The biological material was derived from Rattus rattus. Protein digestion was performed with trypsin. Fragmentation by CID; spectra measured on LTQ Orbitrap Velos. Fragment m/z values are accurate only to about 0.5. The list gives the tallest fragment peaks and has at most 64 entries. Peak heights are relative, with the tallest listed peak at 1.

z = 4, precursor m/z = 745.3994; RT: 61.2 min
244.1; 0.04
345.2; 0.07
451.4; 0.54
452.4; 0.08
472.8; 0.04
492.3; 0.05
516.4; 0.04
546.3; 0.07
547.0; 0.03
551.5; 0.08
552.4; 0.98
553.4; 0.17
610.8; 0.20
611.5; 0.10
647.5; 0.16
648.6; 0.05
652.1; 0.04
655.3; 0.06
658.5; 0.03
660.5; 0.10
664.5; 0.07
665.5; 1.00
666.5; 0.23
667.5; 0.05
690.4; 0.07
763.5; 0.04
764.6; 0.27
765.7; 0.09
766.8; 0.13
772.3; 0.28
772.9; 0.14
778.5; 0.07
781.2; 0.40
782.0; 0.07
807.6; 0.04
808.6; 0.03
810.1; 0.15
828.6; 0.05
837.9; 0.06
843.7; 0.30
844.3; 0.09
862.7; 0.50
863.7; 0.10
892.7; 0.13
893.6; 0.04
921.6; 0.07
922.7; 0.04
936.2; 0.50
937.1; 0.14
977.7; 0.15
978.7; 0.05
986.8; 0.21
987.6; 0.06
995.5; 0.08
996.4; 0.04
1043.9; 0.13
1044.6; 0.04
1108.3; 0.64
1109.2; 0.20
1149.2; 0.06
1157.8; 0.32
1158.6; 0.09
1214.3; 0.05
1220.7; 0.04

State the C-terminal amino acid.
Lysine, symbol K.

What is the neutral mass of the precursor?
2977.568 Da [(m/z − 1.00728) × 4].

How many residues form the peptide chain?
Length: 19 residues.

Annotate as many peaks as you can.
451.4 -> y1; 452.4 -> y1 isotope; 552.4 -> y2; 553.4 -> y2 isotope; 610.8 -> b7²⁺; 647.5 -> y3-H2O; 660.5 -> b3; 665.5 -> y3; 666.5 -> y3 isotope; 764.6 -> y4; 765.7 -> y4 isotope; 781.2 -> b10²⁺; 807.6 -> b4; 862.7 -> b11²⁺; 936.2 -> b12²⁺; 977.7 -> b13-H2O²⁺; 986.8 -> b13²⁺; 1043.9 -> b14²⁺; 1108.3 -> b15²⁺; 1157.8 -> b16²⁺; 1214.3 -> b17²⁺; 1220.7 -> b7

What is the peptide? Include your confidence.
(itraq8)-ILEFHFEPNEYFTNEVLTK(itraq8) (0.99)